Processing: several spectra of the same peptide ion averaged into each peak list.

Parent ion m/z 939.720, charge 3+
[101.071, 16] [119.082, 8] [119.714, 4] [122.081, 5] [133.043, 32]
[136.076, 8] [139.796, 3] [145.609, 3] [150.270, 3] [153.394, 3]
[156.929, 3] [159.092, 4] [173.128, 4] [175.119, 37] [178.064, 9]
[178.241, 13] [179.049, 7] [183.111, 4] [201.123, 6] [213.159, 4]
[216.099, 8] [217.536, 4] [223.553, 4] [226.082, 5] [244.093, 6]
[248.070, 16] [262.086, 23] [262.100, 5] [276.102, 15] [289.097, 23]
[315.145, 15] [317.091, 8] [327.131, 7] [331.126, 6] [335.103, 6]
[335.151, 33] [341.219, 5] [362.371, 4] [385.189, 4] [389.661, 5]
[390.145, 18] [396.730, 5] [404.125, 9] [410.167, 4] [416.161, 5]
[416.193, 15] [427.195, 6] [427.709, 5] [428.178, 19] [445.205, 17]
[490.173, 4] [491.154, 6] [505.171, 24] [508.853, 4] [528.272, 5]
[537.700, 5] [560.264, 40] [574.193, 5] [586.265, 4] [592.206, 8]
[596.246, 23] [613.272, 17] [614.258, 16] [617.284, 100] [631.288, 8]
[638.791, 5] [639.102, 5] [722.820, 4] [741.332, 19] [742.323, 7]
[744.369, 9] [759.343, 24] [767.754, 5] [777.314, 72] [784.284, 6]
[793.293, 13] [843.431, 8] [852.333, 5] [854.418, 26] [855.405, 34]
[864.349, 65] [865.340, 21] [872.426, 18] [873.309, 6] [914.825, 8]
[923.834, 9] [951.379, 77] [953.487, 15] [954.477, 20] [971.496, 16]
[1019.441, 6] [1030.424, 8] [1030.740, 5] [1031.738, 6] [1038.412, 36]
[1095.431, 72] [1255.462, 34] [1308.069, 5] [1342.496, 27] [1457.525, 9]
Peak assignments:
175.119 → y1 +R
335.151 → y2 +C(cam)
560.264 → y4 +PQ
617.284 → y5 +G
777.314 → y6 +C(cam)
864.349 → y7 +S
951.379 → y8 +S
1038.412 → y9 +S
1095.431 → y10 +G
1255.462 → y11 +C(cam)
1342.496 → y12 +S
1457.525 → y13 +D
793.293 → y14²⁺ +Q
873.309 → y15²⁺ +C(cam)
923.834 → y16²⁺ +T
216.099 → b2 +QS
445.205 → b4 +QT
631.288 → b5 +W
759.343 → b6 +Q
872.426 → b7 +L
971.496 → b8 +V
784.284 → y14-H2O²⁺
914.825 → y16-H2O²⁺
327.131 → b3-NH3
427.195 → b4-H2O
428.178 → b4-NH3
613.272 → b5-H2O
614.258 → b5-NH3
741.332 → b6-H2O
742.323 → b6-NH3
854.418 → b7-H2O
855.405 → b7-NH3
953.487 → b8-H2O
954.477 → b8-NH3
101.071 → a1
173.128 → int. VT-CO
183.111 → int. VT-H2O
201.123 → int. VT
213.159 → int. LV
244.093 → int. QD
248.070 → int. SC(cam)
262.086 → int. TC(cam)
262.100 → int. SSS
289.097 → int. C(cam)Q
315.145 → int. WQ
317.091 → int. SSC(cam)-H2O
331.126 → int. QDS
335.103 → int. SSC(cam)
341.219 → int. QLV
390.145 → int. TC(cam)Q
404.125 → int. C(cam)QD
416.193 → int. QTW
491.154 → int. C(cam)QDS
505.171 → int. TC(cam)QD
133.043 → C(cam) immonium
159.092 → W immonium
865.340 → y7+i
Putative peptide: QSQTWQLVTC(cam)QDSC(cam)GSSSC(cam)GPQC(cam)R
Probability correct: 99%
Elemental formula: C109H173N37O43S4
Calculated mass: 2816.1371 Da
Species: Homo sapiens
Order taken from the database: Q1-S2, Q3-T4, P21-Q22

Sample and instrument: The analysed material came from Homo sapiens. Dissociation method: HCD.